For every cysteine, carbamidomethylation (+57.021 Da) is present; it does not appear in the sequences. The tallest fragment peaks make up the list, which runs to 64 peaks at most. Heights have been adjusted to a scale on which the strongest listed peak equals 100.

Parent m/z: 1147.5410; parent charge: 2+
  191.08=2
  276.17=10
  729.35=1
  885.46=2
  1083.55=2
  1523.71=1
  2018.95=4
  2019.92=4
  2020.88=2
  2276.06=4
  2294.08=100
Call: AGQGGSAGPAPETAAADRPGPSDTR
Match probability: 60%
Neutral mass: 2293.067 Da
Assignments:
276.17 y_2+
729.35 y_7+
885.46 y_8+
1523.71 y_15-NH3+
2018.95 b_23+
2019.92 y_22-H2O+
2294.08 precursor+

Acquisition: The sample is from Streptomyces rimosus subsp. rimosus. Experimental condition: material: cells. Enzyme used for proteolysis: trypsin. These spectra were measured on Q Exactive HF. Where isotope peaks gave a fragment's charge, it was converted to its singly charged m/z.